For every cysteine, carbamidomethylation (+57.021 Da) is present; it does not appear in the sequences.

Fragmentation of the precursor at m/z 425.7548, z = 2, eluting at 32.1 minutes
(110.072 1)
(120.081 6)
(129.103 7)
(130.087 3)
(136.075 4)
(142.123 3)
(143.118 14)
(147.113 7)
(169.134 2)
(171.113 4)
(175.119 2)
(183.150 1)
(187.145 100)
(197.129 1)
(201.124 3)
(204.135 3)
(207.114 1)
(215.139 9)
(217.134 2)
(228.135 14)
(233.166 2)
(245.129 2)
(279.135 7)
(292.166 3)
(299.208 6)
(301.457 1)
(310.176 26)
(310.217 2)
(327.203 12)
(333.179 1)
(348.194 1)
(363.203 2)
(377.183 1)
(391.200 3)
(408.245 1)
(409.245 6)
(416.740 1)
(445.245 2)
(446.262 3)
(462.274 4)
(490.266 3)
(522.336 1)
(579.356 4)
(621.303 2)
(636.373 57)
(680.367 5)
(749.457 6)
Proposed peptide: TLGGLVYK
Confidence: very high
Molecular formula: C40H67N9O11 | Monoisotopic mass: 849.4960 Da | Mass error: -1.1 ppm | Explained intensity: 79% | Cleavages seen: 6 of 7 | Protein match: Fatty acid binding protein 1-B.1 (fabp1b.1, Q4VBT1) | Order not fixed by the main ion series: G4-L5
Peak identities:
147.113  y1
310.176  y2
409.245  y3
579.356  y5
636.373  y6
749.457  y7
215.139  b2
129.103  y1-H2O
130.087  y1-NH3
292.166  y2-H2O
197.129  b2-H2O
187.145  a2
143.118  internal-LG-CO
171.113  internal-LG
228.135  internal-LGG
327.203  internal-GGLV
136.075  imm(Y)

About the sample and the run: Sample origin: Danio rerio. Experimental condition: material: gastrointestinal tract. The peptides result from digestion with trypsin. Acquired on Q Exactive HF with HCD.